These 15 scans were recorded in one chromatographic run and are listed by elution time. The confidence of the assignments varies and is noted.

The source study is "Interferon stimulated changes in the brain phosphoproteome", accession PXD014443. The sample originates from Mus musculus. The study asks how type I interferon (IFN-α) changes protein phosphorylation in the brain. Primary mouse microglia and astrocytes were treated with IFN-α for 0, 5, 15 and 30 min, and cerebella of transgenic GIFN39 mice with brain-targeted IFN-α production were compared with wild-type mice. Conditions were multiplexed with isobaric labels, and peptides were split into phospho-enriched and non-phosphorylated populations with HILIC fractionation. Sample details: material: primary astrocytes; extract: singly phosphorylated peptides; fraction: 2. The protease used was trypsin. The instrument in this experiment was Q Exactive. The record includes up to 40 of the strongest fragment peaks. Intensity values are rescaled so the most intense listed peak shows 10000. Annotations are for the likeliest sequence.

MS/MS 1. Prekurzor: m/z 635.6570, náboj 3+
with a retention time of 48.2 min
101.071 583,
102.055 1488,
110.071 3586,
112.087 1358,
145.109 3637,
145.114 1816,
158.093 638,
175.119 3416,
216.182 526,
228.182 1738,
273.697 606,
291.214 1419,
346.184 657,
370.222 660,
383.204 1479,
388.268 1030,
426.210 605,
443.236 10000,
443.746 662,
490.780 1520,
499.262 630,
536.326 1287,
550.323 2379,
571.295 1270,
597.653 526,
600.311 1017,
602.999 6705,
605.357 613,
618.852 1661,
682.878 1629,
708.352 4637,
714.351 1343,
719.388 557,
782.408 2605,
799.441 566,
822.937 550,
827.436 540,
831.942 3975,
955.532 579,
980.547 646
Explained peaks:
175.119 → y1
346.184 → y4
443.236 → y5
571.295 → y6
708.352 → y7
980.547 → y8
490.780 → y8(2+)
719.388 → y12(2+)
158.093 → y1-NH3
426.210 → y5-NH3
782.408 → y14-H3PO4(2+)
370.222 → b3-H3PO4
600.311 → b5-H3PO4
714.351 → b6-H3PO4
827.436 → b7-H3PO4
550.323 → b8-H3PO4(2+)
618.852 → b9-H3PO4(2+)
682.878 → b10-H3PO4(2+)
216.182 → a1
602.999 → p-H3PO4(3+)
101.071 → Imm-Q
102.055 → Imm-E
110.071 → Imm-H
112.087 → Imm-R-NH3
145.109 → whole tag
Candidate peptides: {"(itraq4)-VGS(ph)TENIK(itraq4)HQPGGGR": "95%"}

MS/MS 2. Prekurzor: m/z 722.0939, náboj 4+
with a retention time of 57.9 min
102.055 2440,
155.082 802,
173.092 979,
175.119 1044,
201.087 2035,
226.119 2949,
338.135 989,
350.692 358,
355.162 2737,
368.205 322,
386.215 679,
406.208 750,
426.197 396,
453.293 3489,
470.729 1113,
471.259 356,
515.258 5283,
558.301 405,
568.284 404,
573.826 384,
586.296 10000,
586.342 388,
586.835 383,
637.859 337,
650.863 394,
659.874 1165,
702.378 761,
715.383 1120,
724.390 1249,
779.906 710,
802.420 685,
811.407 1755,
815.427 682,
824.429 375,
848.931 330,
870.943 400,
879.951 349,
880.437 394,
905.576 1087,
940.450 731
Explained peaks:
175.119 → y1
905.576 → y5
453.293 → y5(2+)
386.215 → b3
515.258 → b4
586.296 → b5
811.407 → b7
940.450 → b8
659.874 → y10-H3PO4(2+)
724.390 → y11-H3PO4(2+)
824.429 → y13-H3PO4(2+)
368.205 → b3-H2O
568.284 → b5-H2O
558.301 → a5
155.082 → int. AT-H2O
173.092 → int. AT
201.087 → int. EA
226.119 → int. PQ
355.162 → int. PQE
426.197 → int. EAPQ
102.055 → Imm-E
Candidate peptides: {"(itraq4)-GPSEAPQEAEAEEGATS(ph)DGEK(itraq4)K(itraq4)R": "50%", "(itraq4)-GPSEAPQEAEAEEGAT(ph)SDGEK(itraq4)K(itraq4)R": "40%"}
The fragments leave the site open.

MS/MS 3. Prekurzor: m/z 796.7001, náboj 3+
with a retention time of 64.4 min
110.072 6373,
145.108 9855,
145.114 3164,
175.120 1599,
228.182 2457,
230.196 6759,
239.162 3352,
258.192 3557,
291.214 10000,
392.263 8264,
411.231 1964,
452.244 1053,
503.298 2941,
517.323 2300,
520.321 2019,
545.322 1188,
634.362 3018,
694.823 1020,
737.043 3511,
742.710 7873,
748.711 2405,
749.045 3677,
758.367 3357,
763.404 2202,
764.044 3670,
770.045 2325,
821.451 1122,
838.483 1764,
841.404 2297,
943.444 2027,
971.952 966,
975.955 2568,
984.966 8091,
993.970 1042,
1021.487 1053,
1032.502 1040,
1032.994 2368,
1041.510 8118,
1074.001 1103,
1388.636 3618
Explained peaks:
291.214 → y1
392.263 → y2
520.321 → y3
634.362 → y4
763.404 → y5
1021.487 → y7
258.192 → b1
503.298 → y3-NH3
1388.636 → y12-H3PO4
694.823 → y12-H3PO4(2+)
841.404 → y14-H3PO4(2+)
943.444 → y16-H3PO4(2+)
545.322 → b4-CH4SO
838.483 → b6-CH4SO
230.196 → a1
764.044 → p-H3PO4(3+)
110.072 → Imm-H
145.108 → whole tag
Candidate peptides: {"(itraq4)-IM(ox)GFHRPGS(ph)GSEEENQTK(itraq4)": "50%", "(itraq4)-IM(ox)GFHRPGSGS(ph)EEENQTK(itraq4)": "45%"}
The fragments leave the site open.

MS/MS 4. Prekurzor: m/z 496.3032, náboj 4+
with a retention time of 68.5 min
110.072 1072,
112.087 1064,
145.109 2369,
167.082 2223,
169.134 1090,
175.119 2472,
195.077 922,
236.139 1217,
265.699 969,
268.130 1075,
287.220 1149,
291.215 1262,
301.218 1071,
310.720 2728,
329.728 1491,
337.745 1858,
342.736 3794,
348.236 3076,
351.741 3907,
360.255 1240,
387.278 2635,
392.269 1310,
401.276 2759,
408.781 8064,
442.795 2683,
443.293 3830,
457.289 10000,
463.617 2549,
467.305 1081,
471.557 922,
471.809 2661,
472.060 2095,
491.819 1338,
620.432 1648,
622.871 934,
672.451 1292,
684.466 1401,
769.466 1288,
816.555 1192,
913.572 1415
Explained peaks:
291.215 → y1
348.236 → y2
620.432 → y3
310.720 → y3(2+)
360.255 → y4(2+)
816.555 → y5
408.781 → y5(2+)
265.699 → b2(2+)
301.218 → b3(2+)
351.741 → b4(2+)
401.276 → b5(2+)
684.466 → b4-H2O
342.736 → b4-H2O(2+)
392.269 → b5-H2O(2+)
442.795 → b6-H2O(2+)
471.809 → p-H3PO4(4+)
145.109 → whole tag
472.060 → p-H3PO4(4+) isotope
Candidate peptides: {"(itraq4)-LK(itraq4)ATVTPS(ph)PVK(itraq4)GK(itraq4)": "70%", "(itraq4)-LK(itraq4)ATVT(ph)PSPVK(itraq4)GK(itraq4)": "25%", "(itraq4)-LK(itraq4)AT(ph)VTPSPVK(itraq4)GK(itraq4)": "5%"}
The fragments leave the site open.

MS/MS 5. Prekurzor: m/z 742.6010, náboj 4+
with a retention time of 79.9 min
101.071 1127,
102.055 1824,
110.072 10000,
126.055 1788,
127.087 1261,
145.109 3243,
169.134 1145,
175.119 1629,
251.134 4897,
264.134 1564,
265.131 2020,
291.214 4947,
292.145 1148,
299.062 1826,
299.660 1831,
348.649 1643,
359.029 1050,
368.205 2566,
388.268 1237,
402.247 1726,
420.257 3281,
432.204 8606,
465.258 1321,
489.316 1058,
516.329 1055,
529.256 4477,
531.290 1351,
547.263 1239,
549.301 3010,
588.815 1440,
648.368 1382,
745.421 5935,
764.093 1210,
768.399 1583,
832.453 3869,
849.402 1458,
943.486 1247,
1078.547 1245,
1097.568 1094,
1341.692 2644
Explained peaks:
291.214 → y1
420.257 → y2
549.301 → y3
648.368 → y4
745.421 → y5
832.453 → y6
1097.568 → y8
1341.692 → y10
292.145 → b1
402.247 → y2-H2O
531.290 → y3-H2O
943.486 → y7-NH3
432.204 → b3-H3PO4
529.256 → b4-H3PO4
101.071 → Imm-Q
102.055 → Imm-E
110.072 → Imm-H
145.109 → whole tag
Candidate peptides: {"(itraq4)-M(ox)AS(ph)PPPSGPPSAAHTPFHQSPVEEK(itraq4)": "90%"}

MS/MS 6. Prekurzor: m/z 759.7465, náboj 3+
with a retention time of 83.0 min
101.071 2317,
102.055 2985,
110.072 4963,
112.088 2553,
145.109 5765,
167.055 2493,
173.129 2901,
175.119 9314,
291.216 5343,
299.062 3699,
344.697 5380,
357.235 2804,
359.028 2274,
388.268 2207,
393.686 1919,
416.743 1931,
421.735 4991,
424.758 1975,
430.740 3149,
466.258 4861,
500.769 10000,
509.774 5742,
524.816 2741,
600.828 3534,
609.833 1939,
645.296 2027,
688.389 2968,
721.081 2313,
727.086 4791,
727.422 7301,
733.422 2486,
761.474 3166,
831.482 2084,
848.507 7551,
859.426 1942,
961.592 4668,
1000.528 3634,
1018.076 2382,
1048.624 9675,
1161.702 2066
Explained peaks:
175.119 → y1
761.474 → y5
848.507 → y6
424.758 → y6(2+)
961.592 → y7
1048.624 → y8
524.816 → y8(2+)
1161.702 → y9
393.686 → b4(2+)
831.482 → y6-NH3
688.389 → b4-H3PO4
344.697 → b4-H3PO4(2+)
430.740 → b6-H3PO4(2+)
466.258 → b7-H3PO4(2+)
509.774 → b8-H3PO4(2+)
609.833 → b10-H3PO4(2+)
727.086 → p-H3PO4(3+)
112.088 → Imm-R-NH3
145.109 → whole tag
727.422 → p-H3PO4(3+) isotope
Candidate peptides: {"(itraq4)-S(ph)K(itraq4)SDATASISLSSNLK(itraq4)R": "75%", "(itraq4)-SK(itraq4)S(ph)DATASISLSSNLK(itraq4)R": "25%"}
The fragments leave the site open.

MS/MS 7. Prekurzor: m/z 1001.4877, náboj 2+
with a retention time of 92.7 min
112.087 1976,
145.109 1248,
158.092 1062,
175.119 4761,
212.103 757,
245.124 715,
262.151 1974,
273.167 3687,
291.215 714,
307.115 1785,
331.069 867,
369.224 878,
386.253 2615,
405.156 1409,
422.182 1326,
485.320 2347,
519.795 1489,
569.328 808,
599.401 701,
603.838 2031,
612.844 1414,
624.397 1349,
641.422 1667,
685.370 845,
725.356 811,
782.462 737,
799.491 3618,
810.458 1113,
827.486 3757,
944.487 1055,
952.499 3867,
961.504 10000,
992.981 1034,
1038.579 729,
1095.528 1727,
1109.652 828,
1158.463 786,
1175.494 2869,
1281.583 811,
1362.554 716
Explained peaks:
175.119 → y1
262.151 → y2
422.182 → y3
1175.494 → y9
273.167 → b1
386.253 → b2
485.320 → b3
641.422 → b4
827.486 → b6
1038.579 → b8
519.795 → b8(2+)
569.328 → b9(2+)
158.092 → y1-NH3
245.124 → y2-NH3
405.156 → y3-NH3
1158.463 → y9-NH3
369.224 → b2-NH3
624.397 → b4-NH3
810.458 → b6-NH3
603.838 → b10-H3PO4(2+)
685.370 → b11-H3PO4(2+)
725.356 → b11-H2O(2+)
799.491 → a6
952.499 → p-H3PO4(2+)
992.981 → p-NH3(2+)
212.103 → int. PN
331.069 → int. S(ph)Y
112.087 → Imm-R-NH3
145.109 → whole tag
Candidate peptides: {"(itraq4)-QLVRGEPNVS(ph)YIC(cam)SR": "65%", "(itraq4)-QLVRGEPNVSY(ph)IC(cam)SR": "35%"}
The fragments leave the site open.

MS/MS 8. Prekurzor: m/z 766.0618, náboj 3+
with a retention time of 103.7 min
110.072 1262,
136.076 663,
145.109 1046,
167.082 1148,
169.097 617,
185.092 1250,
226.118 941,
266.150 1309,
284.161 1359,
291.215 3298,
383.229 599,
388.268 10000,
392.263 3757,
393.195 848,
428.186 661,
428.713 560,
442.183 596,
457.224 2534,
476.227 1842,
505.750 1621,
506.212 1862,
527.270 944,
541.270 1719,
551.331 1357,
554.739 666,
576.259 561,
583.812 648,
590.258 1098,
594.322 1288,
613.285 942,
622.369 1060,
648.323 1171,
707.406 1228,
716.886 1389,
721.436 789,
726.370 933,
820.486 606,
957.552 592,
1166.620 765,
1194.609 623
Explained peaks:
291.215 → y1
388.268 → y2
551.331 → y3
622.369 → y4
721.436 → y5
442.183 → b5(2+)
506.212 → b7(2+)
554.739 → b8(2+)
590.258 → b9(2+)
648.323 → b4-H3PO4
393.195 → b5-H3PO4(2+)
428.713 → b6-H3PO4(2+)
457.224 → b7-H3PO4(2+)
505.750 → b8-H3PO4(2+)
541.270 → b9-H3PO4(2+)
1194.609 → b10-H3PO4
167.082 → int. PS-H2O
169.097 → int. PA
185.092 → int. PS
226.118 → int. AGP
266.150 → int. PSV-H2O
284.161 → int. PSV
383.229 → int. PSVV
110.072 → Imm-H
136.076 → Imm-Y
145.109 → whole tag
Candidate peptides: {"(itraq4)-RYS(ph)DHAGPAIPSVVAYPK(itraq4)": "99%"}

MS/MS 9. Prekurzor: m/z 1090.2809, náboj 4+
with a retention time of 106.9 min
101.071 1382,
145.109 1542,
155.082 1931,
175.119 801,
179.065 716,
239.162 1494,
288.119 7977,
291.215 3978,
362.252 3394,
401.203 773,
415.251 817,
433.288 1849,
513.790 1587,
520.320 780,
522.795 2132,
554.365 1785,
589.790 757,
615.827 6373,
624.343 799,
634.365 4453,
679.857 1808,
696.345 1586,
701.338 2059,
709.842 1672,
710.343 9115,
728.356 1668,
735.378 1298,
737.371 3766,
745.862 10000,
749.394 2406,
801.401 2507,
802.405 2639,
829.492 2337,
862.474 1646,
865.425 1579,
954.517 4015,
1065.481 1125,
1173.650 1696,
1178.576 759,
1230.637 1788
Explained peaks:
291.215 → y1
362.252 → y2
433.288 → y3
520.320 → y4
634.365 → y5
749.394 → y6
862.474 → y7
1173.650 → y10
554.365 → b2
829.492 → b4
415.251 → b4(2+)
522.795 → b6(2+)
1230.637 → b8
615.827 → b8(2+)
679.857 → b9(2+)
737.371 → b10(2+)
801.401 → b11(2+)
865.425 → b12(2+)
954.517 → y17-H3PO4(2+)
513.790 → b6-H2O(2+)
101.071 → Imm-Q
145.109 → whole tag
Candidate peptides: {"(itraq4)-HK(itraq4)FQSQADQDQQASGLQS(ph)PPSRDLS(ph)PTLLDNSAAK(itraq4)": "65%", "(itraq4)-HK(itraq4)FQSQADQDQQASGLQS(ph)PPS(ph)RDLSPTLLDNSAAK(itraq4)": "15%", "(itraq4)-HK(itraq4)FQSQADQDQQAS(ph)GLQSPPSRDLS(ph)PTLLDNSAAK(itraq4)": "10%"}
The fragments leave the site open.

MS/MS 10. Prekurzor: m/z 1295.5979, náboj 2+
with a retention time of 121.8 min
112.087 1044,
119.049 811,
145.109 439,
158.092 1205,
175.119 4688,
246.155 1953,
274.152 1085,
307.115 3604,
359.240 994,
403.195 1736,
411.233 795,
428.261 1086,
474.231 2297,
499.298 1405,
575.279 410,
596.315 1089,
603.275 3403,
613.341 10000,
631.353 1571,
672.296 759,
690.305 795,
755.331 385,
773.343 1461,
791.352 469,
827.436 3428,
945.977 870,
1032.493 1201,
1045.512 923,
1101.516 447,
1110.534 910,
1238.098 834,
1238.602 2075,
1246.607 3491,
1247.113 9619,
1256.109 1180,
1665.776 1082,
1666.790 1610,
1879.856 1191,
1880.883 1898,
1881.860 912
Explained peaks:
175.119 → y1
246.155 → y2
359.240 → y3
274.152 → b1
403.195 → b2
474.231 → b3
603.275 → b4
690.305 → b5
791.352 → b6
1032.493 → b8
1665.776 → b13
158.092 → y1-NH3
428.261 → y4-H3PO4
499.298 → y5-H3PO4
613.341 → y6-H3PO4
827.436 → y8-H3PO4
1045.512 → y19-H3PO4(2+)
672.296 → b5-H2O
773.343 → b6-H2O
1101.516 → b9-H2O
575.279 → a4
1246.607 → p-H3PO4(2+)
112.087 → Imm-R-NH3
145.109 → whole tag
1247.113 → p-H3PO4(2+) isotope
1666.790 → b13 isotope
Candidate peptides: {"(itraq4)-EEAESTLQSFRQDVDNAS(ph)LAR": "99%"}

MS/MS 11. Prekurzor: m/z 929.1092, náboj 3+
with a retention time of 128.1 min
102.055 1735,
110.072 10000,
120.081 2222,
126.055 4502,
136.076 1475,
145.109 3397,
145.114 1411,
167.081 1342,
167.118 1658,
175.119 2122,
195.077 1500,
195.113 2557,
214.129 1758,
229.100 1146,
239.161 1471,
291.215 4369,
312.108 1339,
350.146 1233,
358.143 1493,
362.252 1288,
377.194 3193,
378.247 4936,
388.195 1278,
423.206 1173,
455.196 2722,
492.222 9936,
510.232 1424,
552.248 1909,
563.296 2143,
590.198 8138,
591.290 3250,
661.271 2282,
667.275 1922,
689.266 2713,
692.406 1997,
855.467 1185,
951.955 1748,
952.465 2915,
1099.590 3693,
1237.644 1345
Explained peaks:
291.215 → y1
378.247 → y2
692.406 → y5
855.467 → y6
1099.590 → y8
951.955 → y15(2+)
312.108 → b1
590.198 → b3
689.266 → b4
377.194 → b2-H3PO4
492.222 → b3-H3PO4
591.290 → b4-H3PO4
661.271 → a4
167.118 → int. PP-CO
195.113 → int. PP
229.100 → int. PM
350.146 → int. PDH
358.143 → int. PME
423.206 → int. PPPM
455.196 → int. PPME
552.248 → int. PPPME
667.275 → int. PPMEPD
102.055 → Imm-E
110.072 → Imm-H
120.081 → Imm-F
136.076 → Imm-Y
145.109 → whole tag
952.465 → y15(2+) isotope
Candidate peptides: {"(itraq4)-S(ph)YDVPPPPMEPDHPFYSNISK(itraq4)": "90%"}

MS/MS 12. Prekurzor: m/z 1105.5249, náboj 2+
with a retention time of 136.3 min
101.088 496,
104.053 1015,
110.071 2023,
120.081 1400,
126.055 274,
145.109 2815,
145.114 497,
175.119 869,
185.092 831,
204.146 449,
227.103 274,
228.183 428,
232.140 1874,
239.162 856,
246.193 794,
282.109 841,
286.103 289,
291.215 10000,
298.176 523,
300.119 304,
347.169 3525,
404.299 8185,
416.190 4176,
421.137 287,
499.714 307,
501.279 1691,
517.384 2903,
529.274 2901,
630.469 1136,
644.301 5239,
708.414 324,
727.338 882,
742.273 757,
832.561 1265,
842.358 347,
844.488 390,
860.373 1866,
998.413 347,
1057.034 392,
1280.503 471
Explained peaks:
291.215 → y1
404.299 → y2
517.384 → y3
630.469 → y4
832.561 → y6
232.140 → b1
347.169 → b2
742.273 → b5
416.190 → b3-H3PO4
529.274 → b4-H3PO4
644.301 → b5-H3PO4
860.373 → b7-H3PO4
1280.503 → b11-H3PO4
204.146 → a1
421.137 → int. DSSM
104.053 → Imm-M
145.109 → whole tag
Candidate peptides: {"(itraq4)-SDS(ph)LDTDSSMDTTLILK(itraq4)": "99%"}

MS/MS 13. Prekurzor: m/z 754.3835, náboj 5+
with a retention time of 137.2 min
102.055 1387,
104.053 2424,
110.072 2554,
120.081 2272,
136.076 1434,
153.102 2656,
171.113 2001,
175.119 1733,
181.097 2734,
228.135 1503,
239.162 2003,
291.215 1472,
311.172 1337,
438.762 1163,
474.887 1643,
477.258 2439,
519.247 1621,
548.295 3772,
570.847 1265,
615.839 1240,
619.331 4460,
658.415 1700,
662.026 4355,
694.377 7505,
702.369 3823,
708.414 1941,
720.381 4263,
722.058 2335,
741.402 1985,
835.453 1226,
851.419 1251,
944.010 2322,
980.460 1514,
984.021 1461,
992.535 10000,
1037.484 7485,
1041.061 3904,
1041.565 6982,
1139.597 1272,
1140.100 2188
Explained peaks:
175.119 → y1
658.415 → y4
438.762 → y6(2+)
615.839 → y10(2+)
944.010 → y16(2+)
992.535 → y17(2+)
662.026 → y17(3+)
1041.061 → y18(2+)
694.377 → y18(3+)
477.258 → b3
548.295 → b4
619.331 → b5
720.381 → b6
851.419 → b7
980.460 → b8
1037.484 → b9
984.021 → y17-NH3(2+)
1139.597 → y21-H3PO4(2+)
702.369 → b6-H2O
171.113 → int. GI
228.135 → int. GIG
102.055 → Imm-E
104.053 → Imm-M
120.081 → Imm-F
1041.565 → y18(2+) isotope
1140.100 → y21-H3PO4(2+) isotope
Candidate peptides: {"(itraq4)-FGQAATMEGIGAIGGT(ph)PPAFNRPAPGAEFAPNK(itraq4)R via the M+1 peak": "90%"}

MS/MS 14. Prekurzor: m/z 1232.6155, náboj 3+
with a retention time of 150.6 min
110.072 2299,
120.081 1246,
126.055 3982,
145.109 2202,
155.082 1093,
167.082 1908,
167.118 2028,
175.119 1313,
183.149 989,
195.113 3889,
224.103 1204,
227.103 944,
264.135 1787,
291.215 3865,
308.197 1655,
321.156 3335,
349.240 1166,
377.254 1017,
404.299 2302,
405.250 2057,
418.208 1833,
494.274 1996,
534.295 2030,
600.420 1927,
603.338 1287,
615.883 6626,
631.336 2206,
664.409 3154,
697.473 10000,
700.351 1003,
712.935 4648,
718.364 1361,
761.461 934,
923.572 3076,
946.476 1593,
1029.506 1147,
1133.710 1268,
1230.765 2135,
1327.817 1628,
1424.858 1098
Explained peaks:
291.215 → y1
404.299 → y2
600.420 → y4
697.473 → y5
349.240 → y5(2+)
923.572 → y7
1133.710 → y9
1230.765 → y10
615.883 → y10(2+)
1327.817 → y11
664.409 → y11(2+)
1424.858 → y12
712.935 → y12(2+)
761.461 → y13(2+)
494.274 → b3
631.336 → b4
718.364 → b5
946.476 → b7
405.250 → y6-NH3(2+)
700.351 → b5-H2O
1029.506 → b8-H2O
603.338 → a4
155.082 → int. PG
167.118 → int. PP-CO
195.113 → int. PP
227.103 → int. PE
308.197 → int. PPL
534.295 → int. PPLPE
110.072 → Imm-H
145.109 → whole tag
Candidate peptides: {"(itraq4)-YSVHSIDTAATSTT(ph)PPGS(ph)PPPPPPLPEPPVLK(itraq4)": "25%", "(itraq4)-YSVHSIDTAATS(ph)TTPPGS(ph)PPPPPPLPEPPVLK(itraq4)": "10%", "(itraq4)-YSVHSIDT(ph)AATSTTPPGS(ph)PPPPPPLPEPPVLK(itraq4)": "10%", "(itraq4)-YSVHSIDTAAT(ph)STTPPGS(ph)PPPPPPLPEPPVLK(itraq4)": "5%"}
The fragments leave the site open.

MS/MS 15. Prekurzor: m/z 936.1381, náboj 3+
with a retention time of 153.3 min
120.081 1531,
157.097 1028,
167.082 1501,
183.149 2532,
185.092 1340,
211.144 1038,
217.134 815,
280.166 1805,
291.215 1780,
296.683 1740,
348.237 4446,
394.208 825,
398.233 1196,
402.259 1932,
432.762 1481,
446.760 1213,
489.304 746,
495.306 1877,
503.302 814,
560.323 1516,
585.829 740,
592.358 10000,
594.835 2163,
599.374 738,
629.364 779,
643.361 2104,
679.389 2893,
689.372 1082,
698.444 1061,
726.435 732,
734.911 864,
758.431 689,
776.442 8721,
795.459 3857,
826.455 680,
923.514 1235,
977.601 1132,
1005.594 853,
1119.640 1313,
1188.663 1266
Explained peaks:
291.215 → y1
348.237 → y2
495.306 → y3
592.358 → y4
296.683 → y4(2+)
679.389 → y5
776.442 → y6
923.514 → y7
402.259 → b2
726.435 → b6
758.431 → y6-H2O
795.459 → b7-H3PO4
398.233 → b7-H3PO4(2+)
446.760 → b8-H3PO4(2+)
1005.594 → b9-H3PO4
503.302 → b9-H3PO4(2+)
1119.640 → b10-H3PO4
560.323 → b10-H3PO4(2+)
698.444 → a6
157.097 → int. PS-CO
167.082 → int. PS-H2O
183.149 → int. PL-CO
185.092 → int. PS
211.144 → int. PL
120.081 → Imm-F
Candidate peptides: {"(itraq4)-TRPGAVS(ph)PLNS(ph)PLSTTFPSPFGK(itraq4)": "45%", "(itraq4)-TRPGAVS(ph)PLNSPLS(ph)TTFPSPFGK(itraq4)": "30%", "(itraq4)-TRPGAVS(ph)PLNSPLSTT(ph)FPSPFGK(itraq4)": "15%", "(itraq4)-TRPGAVS(ph)PLNSPLST(ph)TFPSPFGK(itraq4)": "10%"}
The fragments leave the site open.